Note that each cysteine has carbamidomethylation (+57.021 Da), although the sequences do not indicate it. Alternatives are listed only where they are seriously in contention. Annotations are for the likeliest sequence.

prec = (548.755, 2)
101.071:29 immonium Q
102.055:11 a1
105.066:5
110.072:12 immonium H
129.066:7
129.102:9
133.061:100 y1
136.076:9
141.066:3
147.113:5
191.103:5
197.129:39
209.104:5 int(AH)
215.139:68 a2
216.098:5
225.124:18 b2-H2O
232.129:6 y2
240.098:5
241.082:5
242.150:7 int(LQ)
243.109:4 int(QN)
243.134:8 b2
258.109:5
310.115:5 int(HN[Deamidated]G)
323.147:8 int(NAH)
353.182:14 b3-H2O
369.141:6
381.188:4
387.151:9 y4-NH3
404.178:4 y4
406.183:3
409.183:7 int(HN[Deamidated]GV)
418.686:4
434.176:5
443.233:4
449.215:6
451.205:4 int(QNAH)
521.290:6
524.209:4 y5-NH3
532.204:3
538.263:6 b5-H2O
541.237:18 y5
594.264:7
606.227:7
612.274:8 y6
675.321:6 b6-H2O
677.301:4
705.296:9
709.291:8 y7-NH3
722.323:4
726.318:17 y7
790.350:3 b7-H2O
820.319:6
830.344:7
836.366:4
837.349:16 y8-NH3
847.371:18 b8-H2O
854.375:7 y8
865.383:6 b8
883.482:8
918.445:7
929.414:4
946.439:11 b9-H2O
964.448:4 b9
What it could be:
1. ELQNAHN[Deamidated]GVN [near certain]
Elemental formula: C44H69N15O18; Theoretical neutral mass: 1095.4945 Da; Share of listed intensity explained: 68%; Protein match: Suprabasin (SBSN, Q6UWP8); Position in protein: 526-535; Measured neutral mass: 1095.495 Da; Residues whose order the peaks leave open: E1-L2, N7-G8

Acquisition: The specimen is from Homo sapiens. Recorded for this sample: material: saliva; clinical group: healthy; fraction: 1. The peptide ions were fragmented by HCD.